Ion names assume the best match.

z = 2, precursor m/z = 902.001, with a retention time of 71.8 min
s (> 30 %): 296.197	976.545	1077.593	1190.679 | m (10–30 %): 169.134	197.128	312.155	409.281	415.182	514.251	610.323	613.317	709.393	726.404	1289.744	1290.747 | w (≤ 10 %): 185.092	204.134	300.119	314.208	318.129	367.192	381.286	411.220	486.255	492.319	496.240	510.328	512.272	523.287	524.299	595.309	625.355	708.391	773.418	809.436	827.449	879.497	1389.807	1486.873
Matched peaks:
- 204.134: y2
- 367.192: y3
- 523.287: y5
- 610.323: y6
- 709.393: y7
- 879.497: y9
- 976.545: y10
- 1077.593: y11
- 1190.679: y12
- 1289.744: y13
- 318.129: b3
- 415.182: b4
- 514.251: b5
- 613.317: b6
- 726.404: b7
- 827.449: b8
- 185.092: b2-H2O
- 300.119: b3-H2O
- 496.240: b5-H2O
- 595.309: b6-H2O
- 708.391: b7-H2O
- 809.436: b8-H2O
- 486.255: a5
- 169.134: PV-CO internal
- 197.128: PV internal
- 296.197: PVV internal
- 312.155: DPV internal
- 314.208: VLT internal
- 409.281: PVVL internal
- 411.220: DPVV internal
- 510.328: PVVLT internal
- 1290.747: y13 isotope
Candidates, best first:
- TTDPVVLTPGLVSGVYGK: near certain
Mods: none
Theoretical neutral mass: 1801.9826 Da
Bonds covered: 12 of 17
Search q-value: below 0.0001
From protein: Glucose-methanol-choline oxidoreductase N-terminal domain-containing protein (SMACR_03818, A0A8S8ZLY7)
Species: Sordaria macrospora
Residues whose order the peaks leave open: T1-D3, G10-L11, G14-V15, G17-K18

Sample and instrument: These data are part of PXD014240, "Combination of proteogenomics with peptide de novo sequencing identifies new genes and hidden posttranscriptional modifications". This sample is of Sordaria macrospora origin. Protein digestion was performed with trypsin.